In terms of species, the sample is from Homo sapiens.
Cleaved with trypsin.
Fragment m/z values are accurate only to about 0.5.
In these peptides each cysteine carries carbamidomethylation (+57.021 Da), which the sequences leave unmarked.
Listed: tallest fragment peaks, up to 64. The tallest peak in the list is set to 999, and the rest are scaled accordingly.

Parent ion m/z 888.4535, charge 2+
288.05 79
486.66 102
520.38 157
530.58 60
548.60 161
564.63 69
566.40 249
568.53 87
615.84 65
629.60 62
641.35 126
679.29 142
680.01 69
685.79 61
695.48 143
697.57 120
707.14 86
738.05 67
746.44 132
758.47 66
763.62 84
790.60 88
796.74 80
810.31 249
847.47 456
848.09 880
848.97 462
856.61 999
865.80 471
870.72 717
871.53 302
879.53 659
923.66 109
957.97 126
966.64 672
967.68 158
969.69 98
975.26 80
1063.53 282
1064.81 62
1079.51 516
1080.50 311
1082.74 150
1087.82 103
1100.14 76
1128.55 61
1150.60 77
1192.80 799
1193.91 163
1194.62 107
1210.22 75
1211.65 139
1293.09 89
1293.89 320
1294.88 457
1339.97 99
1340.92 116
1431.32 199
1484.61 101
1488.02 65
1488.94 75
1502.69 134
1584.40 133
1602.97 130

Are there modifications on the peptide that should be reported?
Yes, the following: an acetaldehyde adduct on the N-terminus and oxidation on M1.

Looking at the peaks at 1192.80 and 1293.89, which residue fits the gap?
Taking the difference yields 101.09, in agreement with threonine (T), residue mass 101.05.

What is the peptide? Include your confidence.
(+26)-M(ox)ATHTLITGLEEYVR
Conf.: good, 85%
Other possibilities: other (speculative, 15%)

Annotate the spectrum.
695.48 is y5, 865.80 is y7, 966.64 is y8, 1079.51 is y9, 1192.80 is y10, 1293.89 is y11, 1602.97 is y14, 697.57 is b6, 790.60 is y6-H2O, 707.14 is y12-H2O^2, 566.40 is y4 or b5-H2O, 879.53 is precursor-H2O^2, 967.68 is y8 iso1, 1080.50 is y9 iso1, 1193.91 is y10 iso1

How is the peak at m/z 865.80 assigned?
The ion at m/z 865.80 is y7, corresponding to the last 7 residues (GLEEYVR), charge 1+.

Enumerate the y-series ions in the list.
y5, y7, y8, y9, y10, y11 and y14.

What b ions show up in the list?
b6.